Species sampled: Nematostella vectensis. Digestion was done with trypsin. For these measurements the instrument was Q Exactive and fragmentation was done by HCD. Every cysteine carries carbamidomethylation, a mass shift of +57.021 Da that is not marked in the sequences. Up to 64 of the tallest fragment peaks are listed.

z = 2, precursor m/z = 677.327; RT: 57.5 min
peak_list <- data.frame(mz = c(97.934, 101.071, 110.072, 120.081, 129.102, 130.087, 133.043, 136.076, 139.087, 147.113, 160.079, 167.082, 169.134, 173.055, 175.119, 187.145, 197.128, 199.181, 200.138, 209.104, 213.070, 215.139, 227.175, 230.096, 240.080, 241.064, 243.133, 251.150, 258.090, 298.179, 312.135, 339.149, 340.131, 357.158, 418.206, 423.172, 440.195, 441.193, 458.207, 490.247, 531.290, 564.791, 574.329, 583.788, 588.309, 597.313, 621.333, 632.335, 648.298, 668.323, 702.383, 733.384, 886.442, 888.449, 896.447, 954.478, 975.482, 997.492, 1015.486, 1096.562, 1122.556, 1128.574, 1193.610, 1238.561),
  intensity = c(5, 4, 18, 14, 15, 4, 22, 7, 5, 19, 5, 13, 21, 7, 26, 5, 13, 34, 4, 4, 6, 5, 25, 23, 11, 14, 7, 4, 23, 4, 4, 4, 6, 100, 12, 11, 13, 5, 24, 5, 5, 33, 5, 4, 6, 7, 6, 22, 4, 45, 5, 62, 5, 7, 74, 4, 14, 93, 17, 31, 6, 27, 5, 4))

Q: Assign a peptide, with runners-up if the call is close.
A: CPVTYTTLNER
ID confidence: 0.99

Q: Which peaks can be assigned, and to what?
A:
m/z 175.119: y1
m/z 418.206: y3
m/z 531.290: y4
m/z 632.335: y5
m/z 733.384: y6
m/z 896.447: y7
m/z 997.492: y8
m/z 1096.562: y9
m/z 1193.610: y10
m/z 597.313: y10++
m/z 258.090: b2
m/z 357.158: b3
m/z 458.207: b4
m/z 490.247: y8-H2O++
m/z 588.309: y10-H2O++
m/z 240.080: b2-H2O
m/z 339.149: b3-H2O
m/z 440.195: b4-H2O
m/z 133.043: a1
m/z 230.096: a2
m/z 668.323: p-H2O++
m/z 169.134: PV-CO internal
m/z 187.145: TL-CO internal
m/z 197.128: PV internal
m/z 215.139: TL internal
m/z 136.076: immonium Y

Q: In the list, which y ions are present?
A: y1, y3, y4, y5, y6, y7, y8, y9 and y10.

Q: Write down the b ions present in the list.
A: b2, b3 and b4.